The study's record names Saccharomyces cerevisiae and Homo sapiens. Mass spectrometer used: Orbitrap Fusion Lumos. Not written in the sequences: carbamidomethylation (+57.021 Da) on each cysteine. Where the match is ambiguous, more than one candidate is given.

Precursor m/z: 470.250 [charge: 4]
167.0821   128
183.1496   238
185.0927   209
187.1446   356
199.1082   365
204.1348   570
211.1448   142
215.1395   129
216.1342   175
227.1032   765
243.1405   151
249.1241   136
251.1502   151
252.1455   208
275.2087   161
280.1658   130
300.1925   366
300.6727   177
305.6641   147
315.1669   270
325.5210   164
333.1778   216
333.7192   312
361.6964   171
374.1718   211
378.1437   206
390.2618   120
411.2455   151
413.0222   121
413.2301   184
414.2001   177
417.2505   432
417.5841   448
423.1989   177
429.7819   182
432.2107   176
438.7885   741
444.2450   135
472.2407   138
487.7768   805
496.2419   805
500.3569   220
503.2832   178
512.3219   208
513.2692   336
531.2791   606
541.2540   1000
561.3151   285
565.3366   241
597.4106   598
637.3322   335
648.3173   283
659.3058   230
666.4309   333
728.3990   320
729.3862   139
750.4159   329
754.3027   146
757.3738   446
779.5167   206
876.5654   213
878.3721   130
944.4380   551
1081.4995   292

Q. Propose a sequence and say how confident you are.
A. SKESVPEFPLS(+79.97)PPKKK
Assignment confidence: firm, 99%

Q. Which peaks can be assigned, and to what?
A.
  275.2087 y2
  500.3569 y4
  597.4106 y5
  487.7768 y8^2
  325.5210 y8^3
  561.3151 y9^2
  216.1342 b2
  432.2107 b4
  531.2791 b5
  757.3738 b7
  666.4309 y6-H3PO4
  333.7192 y6-H3PO4^2
  779.5167 y7-H3PO4
  390.2618 y7-H3PO4^2
  876.5654 y8-H3PO4
  438.7885 y8-H3PO4^2
  512.3219 y9-H3PO4^2
  199.1082 b2-NH3
  414.2001 b4-H2O
  513.2692 b5-H2O
  305.6641 b6-H2O^2
  503.2832 a5
  729.3862 a7
  374.1718 int. PEF
  378.1437 int. PLS(+79.97)
  444.2450 int. KESV